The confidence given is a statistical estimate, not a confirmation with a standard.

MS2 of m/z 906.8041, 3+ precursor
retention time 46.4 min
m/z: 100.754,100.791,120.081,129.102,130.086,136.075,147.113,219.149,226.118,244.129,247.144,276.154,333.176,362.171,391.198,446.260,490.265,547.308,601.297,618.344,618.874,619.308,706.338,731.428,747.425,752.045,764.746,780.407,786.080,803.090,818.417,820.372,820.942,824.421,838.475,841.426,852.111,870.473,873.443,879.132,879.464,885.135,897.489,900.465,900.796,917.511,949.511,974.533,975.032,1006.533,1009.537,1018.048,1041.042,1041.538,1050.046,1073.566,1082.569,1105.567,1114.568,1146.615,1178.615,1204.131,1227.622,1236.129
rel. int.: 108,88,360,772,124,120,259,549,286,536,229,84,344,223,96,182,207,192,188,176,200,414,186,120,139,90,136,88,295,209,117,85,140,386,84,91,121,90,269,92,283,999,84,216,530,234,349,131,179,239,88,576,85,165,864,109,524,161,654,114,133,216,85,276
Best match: VFDKESNGTVM[Oxidation]GAELRHVLATLGEK isolated at M+1 (99%)
Modified residues: oxidation on M11
Matched intensity: 86%
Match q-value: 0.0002
Taxon: Homo sapiens
Observed mass: 2717.390 Da (M+1 peak)
Fragment assignments: 120.081 (immonium F); 129.102 (y1-H2O); 130.086 (y1-NH3); 147.113 (y1); 219.149 (a2); 244.129 (int(DK)); 247.144 (b2); 276.154 (y2); 333.176 (y3); 362.171 (b3); 391.198 (int(FDK)); 446.260 (y4); 490.265 (b4); 547.308 (y5); 601.297 (b5-H2O); 618.344 (y6); 618.874 (y11^2); 619.308 (b5); 706.338 (b6); 731.428 (y7); 747.425 (y14^2); 786.080 (y22^3); 820.942 (y15^2); 824.421 (y23^3); 838.475 (y16-CH4SO^2); 870.473 (y16^2); 873.443 (y24^3); 885.135 (prec-CH4SO^3); 900.465 (prec-H2O^3); 900.796 (prec-NH3^3); 917.511 (y18-CH4SO^2); 949.511 (y18^2); 974.533 (y19-CH4SO^2); 975.032 (y19-CH4SO^2+i); 1006.533 (y19^2); 1018.048 (y20-CH4SO^2); 1041.042 (y20-H2O^2); 1041.538 (y20-H2O^2+i); 1050.046 (y20^2); 1082.569 (y21-CH4SO^2); 1105.567 (y21-H2O^2); 1114.568 (y21^2); 1146.615 (y22-CH4SO^2); 1178.615 (y22^2); 1204.131 (y23-CH4SO^2); 1227.622 (y23-NH3^2); 1236.129 (y23^2)

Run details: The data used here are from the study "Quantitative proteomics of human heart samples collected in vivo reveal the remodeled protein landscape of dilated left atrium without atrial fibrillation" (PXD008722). The sample originates from Homo sapiens. Recorded for this sample: material: right atrium biopsy; clinical group: mitral valve regurgitation; fraction: 5. Digestion protease: trypsin. The peptide ions were fragmented by HCD; the mass spectrometer was Q Exactive.